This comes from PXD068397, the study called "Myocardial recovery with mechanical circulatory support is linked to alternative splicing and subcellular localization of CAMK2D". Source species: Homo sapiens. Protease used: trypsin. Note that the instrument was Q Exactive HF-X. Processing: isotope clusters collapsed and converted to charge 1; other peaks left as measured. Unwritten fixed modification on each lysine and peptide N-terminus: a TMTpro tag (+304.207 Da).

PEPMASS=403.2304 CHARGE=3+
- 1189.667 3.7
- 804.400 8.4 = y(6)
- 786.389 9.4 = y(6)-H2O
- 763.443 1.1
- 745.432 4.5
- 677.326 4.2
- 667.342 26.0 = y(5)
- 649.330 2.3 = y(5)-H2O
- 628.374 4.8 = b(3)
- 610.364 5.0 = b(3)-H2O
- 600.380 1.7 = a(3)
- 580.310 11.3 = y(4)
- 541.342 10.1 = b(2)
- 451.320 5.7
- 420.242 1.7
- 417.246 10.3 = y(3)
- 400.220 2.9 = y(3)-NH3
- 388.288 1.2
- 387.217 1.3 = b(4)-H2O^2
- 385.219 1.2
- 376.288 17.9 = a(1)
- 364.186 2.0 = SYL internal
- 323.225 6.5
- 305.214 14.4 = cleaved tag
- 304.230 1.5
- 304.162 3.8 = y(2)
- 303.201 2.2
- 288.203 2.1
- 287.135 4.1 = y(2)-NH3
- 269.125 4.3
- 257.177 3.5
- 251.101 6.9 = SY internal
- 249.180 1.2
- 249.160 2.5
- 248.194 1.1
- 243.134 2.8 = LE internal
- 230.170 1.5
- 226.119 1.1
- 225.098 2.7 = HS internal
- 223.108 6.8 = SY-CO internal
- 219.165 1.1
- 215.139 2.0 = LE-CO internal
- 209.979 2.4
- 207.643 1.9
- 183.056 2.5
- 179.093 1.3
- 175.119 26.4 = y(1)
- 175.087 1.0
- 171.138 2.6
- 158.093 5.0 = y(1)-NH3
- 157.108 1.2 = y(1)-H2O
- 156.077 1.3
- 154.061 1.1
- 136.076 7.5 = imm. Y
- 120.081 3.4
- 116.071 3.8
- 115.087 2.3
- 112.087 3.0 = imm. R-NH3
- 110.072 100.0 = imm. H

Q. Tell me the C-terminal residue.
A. R, arginine.

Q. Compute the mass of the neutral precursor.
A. Multiplying (m/z − 1.00728) by 3 gives a neutral mass of 1206.669 Da.

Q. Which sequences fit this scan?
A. VHSYLER 99%

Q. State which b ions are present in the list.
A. b2 and b3.

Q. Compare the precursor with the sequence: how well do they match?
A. Error in ppm: +1.0 (calculated m/z 403.2300).